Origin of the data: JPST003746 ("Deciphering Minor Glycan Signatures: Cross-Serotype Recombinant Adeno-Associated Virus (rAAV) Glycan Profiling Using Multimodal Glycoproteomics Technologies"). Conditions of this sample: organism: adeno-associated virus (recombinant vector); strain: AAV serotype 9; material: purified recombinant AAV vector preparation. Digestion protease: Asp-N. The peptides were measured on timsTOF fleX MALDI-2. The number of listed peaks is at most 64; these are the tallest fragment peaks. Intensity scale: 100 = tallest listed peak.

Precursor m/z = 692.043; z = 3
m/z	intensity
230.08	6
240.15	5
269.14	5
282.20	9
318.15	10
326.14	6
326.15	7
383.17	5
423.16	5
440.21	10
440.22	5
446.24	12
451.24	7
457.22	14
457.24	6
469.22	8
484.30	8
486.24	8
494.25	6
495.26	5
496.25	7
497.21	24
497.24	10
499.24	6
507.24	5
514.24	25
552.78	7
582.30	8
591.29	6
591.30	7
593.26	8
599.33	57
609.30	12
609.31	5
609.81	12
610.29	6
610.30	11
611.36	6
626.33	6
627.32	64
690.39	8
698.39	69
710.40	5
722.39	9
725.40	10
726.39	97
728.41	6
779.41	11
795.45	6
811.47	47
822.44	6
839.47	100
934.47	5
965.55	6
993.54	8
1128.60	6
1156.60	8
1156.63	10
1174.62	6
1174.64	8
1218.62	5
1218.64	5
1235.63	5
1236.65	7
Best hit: DNARGLVLPGYKYLGPGNGL, probability 0.90
Formula: C94H148N26O27; Share of listed intensity explained: 70%; Bond coverage: 8 of 19; Observed mass: 2073.107 Da
Fragment ions: 457.24 = y5 | 1235.63 = y12 | 457.22 = b4 | 514.24 = b5 | 627.32 = b6 | 726.39 = b7 | 839.47 = b8 | 993.54 = b10 | 1156.60 = b11 | 440.21 = y5-NH3 | 497.24 = y6-NH3 | 451.24 = y9-NH3++ | 1218.62 = y12-NH3 | 609.81 = y12-NH3++ | 497.21 = b5-NH3 | 609.31 = b6-H2O | 610.30 = b6-NH3 | 822.44 = b8-NH3 | 599.33 = a6 | 698.39 = a7 | 811.47 = a8 | 965.55 = a10 | 326.14 = int(GPGN) | 446.24 = int(PGYK) | 609.30 = int(PGYKY)